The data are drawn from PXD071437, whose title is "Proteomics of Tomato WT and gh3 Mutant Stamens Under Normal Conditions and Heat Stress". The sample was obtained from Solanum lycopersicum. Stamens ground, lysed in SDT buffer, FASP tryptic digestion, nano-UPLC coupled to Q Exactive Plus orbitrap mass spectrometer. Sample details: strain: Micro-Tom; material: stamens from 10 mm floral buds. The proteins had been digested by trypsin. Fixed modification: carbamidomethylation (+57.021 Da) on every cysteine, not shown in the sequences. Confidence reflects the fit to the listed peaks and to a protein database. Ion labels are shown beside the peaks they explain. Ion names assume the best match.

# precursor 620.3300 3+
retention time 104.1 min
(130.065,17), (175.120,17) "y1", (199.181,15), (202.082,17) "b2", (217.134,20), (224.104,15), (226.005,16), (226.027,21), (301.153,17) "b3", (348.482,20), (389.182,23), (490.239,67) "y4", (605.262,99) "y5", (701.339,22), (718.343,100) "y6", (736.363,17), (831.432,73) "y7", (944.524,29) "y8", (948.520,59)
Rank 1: NSVLEWSVLLIDNSNR 90%
Mods: none; Elemental formula: C81H131N23O27; Precursor mass error: +5.2 ppm; Share of listed intensity explained: 63%; Bonds covered: 8 of 15; Protein: Coatomer subunit delta (LOC101266270, A0A3Q7EQ78); Species: Solanum lycopersicum; Order not fixed by the main ion series: N1-S2, L4-V8, N13-N15